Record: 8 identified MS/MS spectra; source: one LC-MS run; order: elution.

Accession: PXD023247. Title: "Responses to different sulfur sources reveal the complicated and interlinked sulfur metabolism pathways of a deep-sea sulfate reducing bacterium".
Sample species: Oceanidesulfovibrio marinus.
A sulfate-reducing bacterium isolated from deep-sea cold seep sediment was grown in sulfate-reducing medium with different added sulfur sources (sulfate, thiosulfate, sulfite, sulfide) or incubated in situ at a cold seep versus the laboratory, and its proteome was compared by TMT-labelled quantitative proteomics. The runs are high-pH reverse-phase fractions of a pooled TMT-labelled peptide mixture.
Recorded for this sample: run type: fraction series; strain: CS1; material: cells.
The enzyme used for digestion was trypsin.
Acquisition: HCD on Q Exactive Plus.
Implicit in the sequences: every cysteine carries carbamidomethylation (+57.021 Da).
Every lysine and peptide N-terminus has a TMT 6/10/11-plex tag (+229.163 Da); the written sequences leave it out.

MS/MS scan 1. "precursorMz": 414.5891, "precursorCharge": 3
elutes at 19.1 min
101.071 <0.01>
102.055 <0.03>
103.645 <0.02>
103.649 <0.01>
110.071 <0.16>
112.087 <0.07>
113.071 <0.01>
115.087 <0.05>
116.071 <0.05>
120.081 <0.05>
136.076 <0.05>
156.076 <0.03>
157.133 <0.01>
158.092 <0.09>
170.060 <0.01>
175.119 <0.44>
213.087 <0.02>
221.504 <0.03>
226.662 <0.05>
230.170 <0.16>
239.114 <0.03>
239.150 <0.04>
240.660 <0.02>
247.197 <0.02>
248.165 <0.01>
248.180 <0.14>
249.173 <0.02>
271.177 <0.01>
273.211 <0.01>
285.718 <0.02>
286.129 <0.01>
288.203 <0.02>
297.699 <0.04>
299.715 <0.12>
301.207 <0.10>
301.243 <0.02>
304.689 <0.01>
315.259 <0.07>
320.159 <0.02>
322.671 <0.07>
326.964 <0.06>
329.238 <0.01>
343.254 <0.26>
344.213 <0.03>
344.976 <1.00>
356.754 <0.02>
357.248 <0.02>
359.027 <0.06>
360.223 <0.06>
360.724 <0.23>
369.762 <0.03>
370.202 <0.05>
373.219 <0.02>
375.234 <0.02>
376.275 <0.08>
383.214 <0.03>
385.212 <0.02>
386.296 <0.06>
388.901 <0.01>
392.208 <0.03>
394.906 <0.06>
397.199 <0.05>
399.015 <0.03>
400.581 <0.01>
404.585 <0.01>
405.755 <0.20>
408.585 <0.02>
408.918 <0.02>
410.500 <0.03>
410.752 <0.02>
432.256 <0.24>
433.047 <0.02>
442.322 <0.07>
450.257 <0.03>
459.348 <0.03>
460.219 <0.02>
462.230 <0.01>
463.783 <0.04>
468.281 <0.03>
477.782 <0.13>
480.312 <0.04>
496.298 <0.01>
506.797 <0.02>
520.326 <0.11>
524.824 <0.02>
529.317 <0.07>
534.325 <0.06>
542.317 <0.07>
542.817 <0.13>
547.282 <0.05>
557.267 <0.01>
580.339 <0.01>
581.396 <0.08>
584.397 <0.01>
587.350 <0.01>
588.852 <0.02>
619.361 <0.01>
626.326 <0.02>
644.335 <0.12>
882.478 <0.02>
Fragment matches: 175.119 = y1+ +R; 288.203 = y2+ +I; 375.234 = y3+ +S; 432.256 = y4+ +G; 547.282 = y5+ +D; 644.335 = y6+ +P; 322.671 = y6++; 450.257 = y8++ +VR; 343.254 = b1+ +I; 442.322 = b2+ +V; 299.715 = b3++ +R; 405.755 = b5++ +PD; 477.782 = b7++ +GS; 534.325 = b8++ +I; 158.092 = y1-NH3+; 271.177 = y2-NH3+; 626.326 = y6-H2O+; 392.208 = y7-NH3++; 882.478 = y8-NH3+; 581.396 = b3-NH3+; 315.259 = a1+; 408.585 = precursor-H2O+++; 112.087 = imm. R-NH3; 230.170 = intact tag; 408.918 = precursor-H2O+++ isotope
Peptide: IVRPDGSIR (99%)
Monoisotopic mass: 1240.7455 Da

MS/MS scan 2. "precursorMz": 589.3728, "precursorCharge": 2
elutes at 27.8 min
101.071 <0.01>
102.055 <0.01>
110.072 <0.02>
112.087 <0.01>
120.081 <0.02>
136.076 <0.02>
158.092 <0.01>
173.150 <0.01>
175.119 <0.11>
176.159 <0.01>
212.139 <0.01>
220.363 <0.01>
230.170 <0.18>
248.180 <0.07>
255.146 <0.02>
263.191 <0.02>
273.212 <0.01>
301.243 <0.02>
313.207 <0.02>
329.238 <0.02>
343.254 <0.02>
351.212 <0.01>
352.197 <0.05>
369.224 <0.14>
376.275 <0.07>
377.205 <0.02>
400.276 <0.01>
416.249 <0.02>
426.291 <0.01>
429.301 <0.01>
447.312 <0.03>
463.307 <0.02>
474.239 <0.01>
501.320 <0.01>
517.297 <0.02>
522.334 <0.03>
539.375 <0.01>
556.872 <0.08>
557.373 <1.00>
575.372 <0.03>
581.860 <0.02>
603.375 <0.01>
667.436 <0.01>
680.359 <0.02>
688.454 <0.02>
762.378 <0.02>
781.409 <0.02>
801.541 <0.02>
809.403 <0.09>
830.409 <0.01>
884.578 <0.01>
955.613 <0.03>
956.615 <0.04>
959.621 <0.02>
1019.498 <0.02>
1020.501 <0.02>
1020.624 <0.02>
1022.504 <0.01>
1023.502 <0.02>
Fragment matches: 376.275 = y1+ +K; 447.312 = y2+ +A; 329.238 = b1+ +V; 400.276 = b2+ +A; 429.301 = y2-H2O+; 667.436 = b5-CH4SO+; 301.243 = a1+; 557.373 = precursor-CH4SO++; 230.170 = intact tag
Peptide: VALAM(ox)AK (90%)
Monoisotopic mass: 1176.7306 Da
Protein: Response regulator (DQK91_20155, A0A6P1ZEZ2)
Protein's organism: Oceanidesulfovibrio marinus

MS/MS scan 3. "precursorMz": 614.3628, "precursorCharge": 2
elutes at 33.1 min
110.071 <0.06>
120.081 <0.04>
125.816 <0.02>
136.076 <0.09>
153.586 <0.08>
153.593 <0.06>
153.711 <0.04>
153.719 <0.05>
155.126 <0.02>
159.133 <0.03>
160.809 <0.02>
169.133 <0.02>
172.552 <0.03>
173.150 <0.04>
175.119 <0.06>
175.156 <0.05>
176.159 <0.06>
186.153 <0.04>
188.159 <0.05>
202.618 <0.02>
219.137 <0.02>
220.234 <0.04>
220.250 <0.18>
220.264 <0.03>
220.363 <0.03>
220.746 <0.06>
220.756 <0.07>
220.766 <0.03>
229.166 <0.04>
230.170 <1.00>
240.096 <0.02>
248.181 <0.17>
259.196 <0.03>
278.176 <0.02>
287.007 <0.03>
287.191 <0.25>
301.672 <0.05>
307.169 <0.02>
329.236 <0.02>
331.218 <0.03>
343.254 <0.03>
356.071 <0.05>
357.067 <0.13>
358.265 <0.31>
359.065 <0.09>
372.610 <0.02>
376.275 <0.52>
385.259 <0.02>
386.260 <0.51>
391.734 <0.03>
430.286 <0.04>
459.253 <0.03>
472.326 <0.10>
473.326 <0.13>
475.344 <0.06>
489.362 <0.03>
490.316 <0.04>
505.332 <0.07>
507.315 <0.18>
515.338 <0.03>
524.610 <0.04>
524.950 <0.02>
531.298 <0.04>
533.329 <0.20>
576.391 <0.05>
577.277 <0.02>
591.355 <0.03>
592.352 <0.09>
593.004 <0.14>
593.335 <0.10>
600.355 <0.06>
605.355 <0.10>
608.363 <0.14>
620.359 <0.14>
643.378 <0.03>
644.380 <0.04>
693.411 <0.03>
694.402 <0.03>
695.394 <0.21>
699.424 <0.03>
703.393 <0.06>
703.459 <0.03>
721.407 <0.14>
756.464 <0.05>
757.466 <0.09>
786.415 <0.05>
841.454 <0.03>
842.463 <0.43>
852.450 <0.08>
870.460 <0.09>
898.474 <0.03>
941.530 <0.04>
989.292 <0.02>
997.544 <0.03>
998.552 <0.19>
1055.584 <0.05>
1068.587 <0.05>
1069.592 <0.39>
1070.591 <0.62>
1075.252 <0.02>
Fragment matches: 376.275 = y1+ +K; 507.315 = y2+ +M; 608.363 = y3+ +T; 695.394 = y4+ +S; 842.463 = y5+ +F; 941.530 = y6+ +V; 287.191 = b1+ +G; 386.260 = b2+ +V; 533.329 = b3+ +F; 620.359 = b4+ +S; 721.407 = b5+ +T; 852.450 = b6+ +M; 703.393 = b5-H2O+; 259.196 = a1+; 358.265 = a2+; 505.332 = a3+; 693.411 = a5+; 605.355 = precursor-H2O++; 120.081 = imm. F; 230.170 = intact tag
Peptide: GVFSTMK (99%)
Monoisotopic mass: 1226.7099 Da

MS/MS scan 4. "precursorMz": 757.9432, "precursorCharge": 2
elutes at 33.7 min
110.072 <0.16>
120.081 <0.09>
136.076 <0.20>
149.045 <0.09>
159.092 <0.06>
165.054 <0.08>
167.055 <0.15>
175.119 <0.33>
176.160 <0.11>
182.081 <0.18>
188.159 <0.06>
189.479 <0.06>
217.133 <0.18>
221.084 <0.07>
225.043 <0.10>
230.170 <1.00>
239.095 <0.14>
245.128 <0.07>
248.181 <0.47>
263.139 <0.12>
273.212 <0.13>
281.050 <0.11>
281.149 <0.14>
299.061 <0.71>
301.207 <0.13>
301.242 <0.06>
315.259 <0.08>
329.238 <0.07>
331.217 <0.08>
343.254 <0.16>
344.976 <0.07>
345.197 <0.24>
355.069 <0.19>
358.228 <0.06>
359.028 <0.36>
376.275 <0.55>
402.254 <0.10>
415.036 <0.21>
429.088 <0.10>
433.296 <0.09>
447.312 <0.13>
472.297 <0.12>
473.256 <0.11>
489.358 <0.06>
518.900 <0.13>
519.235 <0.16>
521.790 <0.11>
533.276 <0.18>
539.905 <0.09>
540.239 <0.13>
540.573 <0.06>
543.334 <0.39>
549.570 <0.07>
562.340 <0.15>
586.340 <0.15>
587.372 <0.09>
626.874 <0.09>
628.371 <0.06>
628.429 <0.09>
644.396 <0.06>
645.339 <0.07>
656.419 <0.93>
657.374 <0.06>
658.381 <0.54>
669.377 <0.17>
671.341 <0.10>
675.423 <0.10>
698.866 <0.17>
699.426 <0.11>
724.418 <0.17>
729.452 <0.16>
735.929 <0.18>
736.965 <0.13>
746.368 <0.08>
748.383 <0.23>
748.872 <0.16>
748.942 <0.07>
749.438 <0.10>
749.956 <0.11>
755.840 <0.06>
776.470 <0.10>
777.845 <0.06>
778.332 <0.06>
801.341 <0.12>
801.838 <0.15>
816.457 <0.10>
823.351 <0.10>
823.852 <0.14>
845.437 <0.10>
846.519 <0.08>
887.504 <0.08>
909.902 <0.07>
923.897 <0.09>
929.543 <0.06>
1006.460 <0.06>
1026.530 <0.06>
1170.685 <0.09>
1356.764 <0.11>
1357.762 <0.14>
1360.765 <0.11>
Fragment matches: 175.119 = y1+ +R; 816.457 = y8+; 929.543 = y9+ +L; 1170.685 = y11+ +QL; 345.197 = b1+ +D; 473.256 = b2+ +Q; 586.340 = b3+ +L; 699.426 = b4+ +L; 887.504 = b6+ +ST; 748.942 = precursor-H2O++; 230.170 = intact tag; 749.438 = precursor-H2O++ isotope
Peptide: DQLLSTPTGVVR (90%)
Monoisotopic mass: 1513.8667 Da

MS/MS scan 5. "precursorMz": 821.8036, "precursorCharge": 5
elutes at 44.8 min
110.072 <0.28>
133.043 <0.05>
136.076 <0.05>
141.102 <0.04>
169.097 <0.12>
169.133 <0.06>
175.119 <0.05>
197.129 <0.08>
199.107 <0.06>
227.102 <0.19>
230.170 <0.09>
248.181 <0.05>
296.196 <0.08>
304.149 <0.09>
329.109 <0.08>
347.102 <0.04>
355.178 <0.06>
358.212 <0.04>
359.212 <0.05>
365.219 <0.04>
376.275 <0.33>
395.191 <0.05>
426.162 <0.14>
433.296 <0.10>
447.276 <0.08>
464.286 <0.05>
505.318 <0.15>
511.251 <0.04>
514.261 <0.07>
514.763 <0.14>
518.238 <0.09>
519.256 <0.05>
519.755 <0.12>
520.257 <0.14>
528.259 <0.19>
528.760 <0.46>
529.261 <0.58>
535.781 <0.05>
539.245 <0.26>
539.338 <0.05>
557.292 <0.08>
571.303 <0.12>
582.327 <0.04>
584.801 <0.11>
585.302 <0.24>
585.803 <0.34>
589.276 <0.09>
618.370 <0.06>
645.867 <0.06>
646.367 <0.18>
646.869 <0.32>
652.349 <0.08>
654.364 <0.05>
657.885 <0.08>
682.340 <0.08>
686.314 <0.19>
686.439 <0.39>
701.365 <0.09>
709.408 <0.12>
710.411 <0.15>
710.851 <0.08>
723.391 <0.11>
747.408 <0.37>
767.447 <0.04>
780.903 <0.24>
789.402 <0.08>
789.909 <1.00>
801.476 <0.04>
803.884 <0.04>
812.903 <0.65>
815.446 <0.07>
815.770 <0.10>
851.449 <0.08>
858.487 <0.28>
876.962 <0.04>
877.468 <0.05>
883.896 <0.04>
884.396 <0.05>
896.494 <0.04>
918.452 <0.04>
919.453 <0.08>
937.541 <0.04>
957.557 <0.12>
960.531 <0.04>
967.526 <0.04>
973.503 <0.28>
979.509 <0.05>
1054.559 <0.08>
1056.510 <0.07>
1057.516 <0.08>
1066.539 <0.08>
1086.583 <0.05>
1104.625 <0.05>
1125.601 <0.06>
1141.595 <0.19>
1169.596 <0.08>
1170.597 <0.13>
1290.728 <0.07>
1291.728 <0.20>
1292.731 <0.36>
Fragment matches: 376.275 = y1+ +K; 505.318 = y2+ +E; 652.349 = y3+ +M(ox); 723.391 = y4+ +A; 851.449 = y5+ +Q; 979.509 = y6+ +Q; 1066.539 = y7+ +S; 682.340 = y10++ +PEA; 710.851 = y11++ +G; 803.884 = y13++ +AD; 883.896 = y14++ +C; 618.370 = b4+; 747.408 = b5+ +E; 973.503 = b7+ +PE; 1141.595 = b9+ +PA; 133.043 = imm. C(cam); 230.170 = intact tag; 884.396 = y14++ isotope
Peptide: VTSTEPEPAPVVLGDVSCATVCADGPEASQQAM(ox)EK (90%)
Monoisotopic mass: 4103.9743 Da
Protein: Amphi-Trp domain-containing protein (DQK91_00580, A0A6P1ZMD8)
Protein's organism: Oceanidesulfovibrio marinus

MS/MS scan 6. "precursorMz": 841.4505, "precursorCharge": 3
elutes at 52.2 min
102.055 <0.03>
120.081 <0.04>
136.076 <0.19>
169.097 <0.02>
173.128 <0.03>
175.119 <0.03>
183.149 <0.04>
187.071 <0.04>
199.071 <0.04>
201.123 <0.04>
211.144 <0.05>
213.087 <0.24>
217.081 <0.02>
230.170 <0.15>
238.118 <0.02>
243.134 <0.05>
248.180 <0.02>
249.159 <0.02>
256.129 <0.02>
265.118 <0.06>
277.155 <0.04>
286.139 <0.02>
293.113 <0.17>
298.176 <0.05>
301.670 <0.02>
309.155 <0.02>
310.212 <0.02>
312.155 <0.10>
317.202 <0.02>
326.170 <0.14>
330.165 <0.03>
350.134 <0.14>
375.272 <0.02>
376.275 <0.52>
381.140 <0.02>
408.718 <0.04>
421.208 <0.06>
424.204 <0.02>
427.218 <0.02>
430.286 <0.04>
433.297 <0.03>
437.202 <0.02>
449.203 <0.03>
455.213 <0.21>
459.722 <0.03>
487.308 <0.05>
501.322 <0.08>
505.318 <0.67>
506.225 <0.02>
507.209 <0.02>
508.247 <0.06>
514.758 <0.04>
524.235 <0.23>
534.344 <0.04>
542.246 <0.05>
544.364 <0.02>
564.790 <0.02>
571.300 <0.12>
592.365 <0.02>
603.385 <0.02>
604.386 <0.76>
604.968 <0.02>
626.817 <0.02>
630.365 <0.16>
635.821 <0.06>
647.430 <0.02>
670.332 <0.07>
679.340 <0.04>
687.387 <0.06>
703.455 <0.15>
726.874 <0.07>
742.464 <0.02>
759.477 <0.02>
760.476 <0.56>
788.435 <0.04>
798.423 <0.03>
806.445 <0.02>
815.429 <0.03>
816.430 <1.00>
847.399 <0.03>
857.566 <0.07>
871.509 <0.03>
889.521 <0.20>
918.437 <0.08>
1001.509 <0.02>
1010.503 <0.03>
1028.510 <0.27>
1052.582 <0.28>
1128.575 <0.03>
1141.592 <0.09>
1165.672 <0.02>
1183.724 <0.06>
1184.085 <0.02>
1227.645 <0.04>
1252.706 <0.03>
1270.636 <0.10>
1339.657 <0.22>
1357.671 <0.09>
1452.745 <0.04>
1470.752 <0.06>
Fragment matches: 376.275 = y1+ +K; 505.318 = y2+ +E; 604.386 = y3+ +V; 703.455 = y4+ +V; 760.476 = y5+ +G; 889.521 = y6+ +E; 1052.582 = y7+ +Y; 1165.672 = y8+ +I; 1252.706 = y9+ +S; 317.202 = b1+ +S; 430.286 = b2+ +L; 501.322 = b3+ +A; 630.365 = b4+ +E; 687.387 = b5+ +G; 816.430 = b6+ +E; 1028.510 = b8+ +PD; 1141.592 = b9+ +L; 1270.636 = b10+ +E; 1357.671 = b11+ +S; 1470.752 = b12+ +I; 487.308 = y2-H2O+; 742.464 = y5-H2O+; 871.509 = y6-H2O+; 798.423 = b6-H2O+; 1010.503 = b8-H2O+; 1339.657 = b11-H2O+; 1452.745 = b12-H2O+; 788.435 = a6+; 173.128 = SI-CO internal; 187.071 = EG internal; 199.071 = ES-H2O internal; 201.123 = SI internal; 213.087 = PD internal; 217.081 = ES internal; 243.134 = LE internal; 249.159 = IY-CO internal; 265.118 = YE-CO internal; 277.155 = IY internal; 286.139 = EGV internal; 293.113 = YE internal; 312.155 = LES-H2O internal; 326.170 = PDL internal; 330.165 = LES internal; 350.134 = YEG internal; 449.203 = YEGV internal; 455.213 = EPDL internal; 542.246 = PDLES internal; 102.055 = imm. E; 136.076 = imm. Y; 230.170 = intact tag
Peptide: SLAEGEPDLESIYEGVVEK (99%)
Monoisotopic mass: 2521.3205 Da
Protein: Histidine kinase-, DNA gyrase B-, and HSP90-like ATPase (E8L03_11390, A0ABX6NH80)
Protein's organism: Oceanidesulfovibrio marinus

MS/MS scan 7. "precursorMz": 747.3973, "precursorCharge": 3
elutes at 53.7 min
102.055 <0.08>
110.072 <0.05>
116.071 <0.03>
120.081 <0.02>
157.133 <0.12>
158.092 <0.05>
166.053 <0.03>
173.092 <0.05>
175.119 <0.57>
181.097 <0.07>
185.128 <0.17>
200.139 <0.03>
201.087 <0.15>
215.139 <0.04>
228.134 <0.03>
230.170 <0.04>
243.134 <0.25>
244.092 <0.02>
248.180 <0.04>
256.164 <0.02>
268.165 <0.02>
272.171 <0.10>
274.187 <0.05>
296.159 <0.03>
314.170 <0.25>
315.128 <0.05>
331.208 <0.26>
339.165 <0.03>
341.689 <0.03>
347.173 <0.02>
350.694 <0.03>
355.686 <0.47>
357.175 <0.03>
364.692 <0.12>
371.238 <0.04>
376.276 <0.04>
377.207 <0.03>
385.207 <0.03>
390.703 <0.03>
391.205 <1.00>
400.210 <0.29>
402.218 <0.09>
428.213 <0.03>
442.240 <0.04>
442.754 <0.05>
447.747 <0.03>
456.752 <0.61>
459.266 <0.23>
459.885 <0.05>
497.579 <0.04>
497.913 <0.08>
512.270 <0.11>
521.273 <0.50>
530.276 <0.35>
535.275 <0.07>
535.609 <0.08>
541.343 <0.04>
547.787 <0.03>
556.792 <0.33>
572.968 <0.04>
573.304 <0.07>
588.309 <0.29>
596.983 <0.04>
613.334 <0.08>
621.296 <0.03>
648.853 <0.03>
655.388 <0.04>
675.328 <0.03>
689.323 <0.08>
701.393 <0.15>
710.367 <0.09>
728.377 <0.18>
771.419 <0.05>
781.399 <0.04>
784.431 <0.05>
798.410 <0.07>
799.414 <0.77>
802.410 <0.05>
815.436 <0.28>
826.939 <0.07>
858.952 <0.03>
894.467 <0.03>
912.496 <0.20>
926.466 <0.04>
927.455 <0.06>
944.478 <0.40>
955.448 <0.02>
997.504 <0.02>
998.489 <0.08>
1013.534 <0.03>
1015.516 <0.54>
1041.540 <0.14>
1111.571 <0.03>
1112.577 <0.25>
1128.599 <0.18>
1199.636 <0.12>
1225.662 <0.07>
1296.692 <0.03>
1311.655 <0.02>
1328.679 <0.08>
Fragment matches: 175.119 = y1+ +R; 274.187 = y2+ +V; 331.208 = y3+ +G; 459.266 = y4+ +Q; 588.309 = y5+ +E; 701.393 = y6+ +L; 815.436 = y7+ +N; 944.478 = y8+ +E; 1015.516 = y9+ +A; 1128.599 = y10+ +L; 1199.636 = y11+ +A; 1328.679 = y12+ +E; 402.218 = b2+ +GD; 530.276 = b3+ +Q; 728.377 = b5+ +PT; 799.414 = b6+ +A; 912.496 = b7+ +I; 1041.540 = b8+ +E; 1112.577 = b9+ +A; 1225.662 = b10+ +L; 1296.692 = b11+ +A; 158.092 = y1-NH3+; 442.240 = y4-NH3+; 798.410 = y7-NH3+; 926.466 = y8-H2O+; 927.455 = y8-NH3+; 997.504 = y9-H2O+; 998.489 = y9-NH3+; 1111.571 = y10-NH3+; 1311.655 = y12-NH3+; 512.270 = b3-H2O+; 710.367 = b5-H2O+; 781.399 = b6-H2O+; 771.419 = a6+; 157.133 = AI-CO internal; 173.092 = TA internal; 185.128 = AI internal; 200.139 = NL-CO internal; 201.087 = EA internal; 215.139 = IE-CO internal; 228.134 = NL internal; 243.134 = IE internal; 244.092 = DQ internal; 256.164 = ALA internal; 296.159 = AIE-H2O internal; 314.170 = AIE internal; 315.128 = AEN internal; 339.165 = ENL-H2O internal; 357.175 = ENL internal; 385.207 = AIEA internal; 428.213 = LAEN internal; 102.055 = imm. E; 230.170 = intact tag
Peptide: GDQPTAIEALAENLEQGVR (99%)
Monoisotopic mass: 2239.1647 Da
Protein: UvrABC system protein B (uvrB, A0A6P1ZIX3)
Protein's organism: Oceanidesulfovibrio marinus

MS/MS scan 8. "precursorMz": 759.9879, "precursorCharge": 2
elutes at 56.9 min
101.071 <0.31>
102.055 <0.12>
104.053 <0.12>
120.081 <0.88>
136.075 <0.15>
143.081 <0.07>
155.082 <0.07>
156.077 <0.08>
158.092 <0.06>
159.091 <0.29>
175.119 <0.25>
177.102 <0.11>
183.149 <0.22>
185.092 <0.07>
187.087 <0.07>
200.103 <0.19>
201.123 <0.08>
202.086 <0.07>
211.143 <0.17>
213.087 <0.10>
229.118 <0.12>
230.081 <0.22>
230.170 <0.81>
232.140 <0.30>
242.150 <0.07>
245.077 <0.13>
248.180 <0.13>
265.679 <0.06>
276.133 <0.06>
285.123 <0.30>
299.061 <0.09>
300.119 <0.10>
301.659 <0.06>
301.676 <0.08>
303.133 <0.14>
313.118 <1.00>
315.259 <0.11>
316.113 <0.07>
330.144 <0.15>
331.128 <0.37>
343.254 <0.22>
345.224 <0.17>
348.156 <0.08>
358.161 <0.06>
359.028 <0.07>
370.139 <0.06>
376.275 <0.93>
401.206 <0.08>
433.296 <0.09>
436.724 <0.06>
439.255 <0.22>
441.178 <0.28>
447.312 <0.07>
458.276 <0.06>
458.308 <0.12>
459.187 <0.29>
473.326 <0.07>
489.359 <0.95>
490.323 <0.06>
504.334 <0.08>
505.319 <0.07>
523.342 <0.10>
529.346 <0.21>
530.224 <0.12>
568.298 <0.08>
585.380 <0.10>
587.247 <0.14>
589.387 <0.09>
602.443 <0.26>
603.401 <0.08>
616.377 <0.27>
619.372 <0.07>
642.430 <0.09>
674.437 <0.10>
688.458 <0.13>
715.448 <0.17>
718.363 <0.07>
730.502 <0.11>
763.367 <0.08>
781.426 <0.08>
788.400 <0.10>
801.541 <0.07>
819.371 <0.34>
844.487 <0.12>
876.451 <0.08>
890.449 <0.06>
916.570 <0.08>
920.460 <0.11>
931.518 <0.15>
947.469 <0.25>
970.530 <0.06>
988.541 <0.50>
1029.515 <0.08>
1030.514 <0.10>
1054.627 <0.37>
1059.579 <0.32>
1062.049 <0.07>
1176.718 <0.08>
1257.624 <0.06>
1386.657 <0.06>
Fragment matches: 376.275 = y1+ +K; 504.334 = y2+ +Q; 603.401 = y3+ +V; 674.437 = y4+ +A; 1176.718 = y8+; 343.254 = b1+ +I; 585.380 = b3+ +LE; 916.570 = b6+ +FLA; 315.259 = a1+; 101.071 = imm. Q; 102.055 = imm. E; 120.081 = imm. F; 230.170 = intact tag
Peptide: ILEFLAVQK (99%)
Monoisotopic mass: 1517.9587 Da
Protein: Lon protease (lon, A0ABX6NC79)
Protein's organism: Oceanidesulfovibrio marinus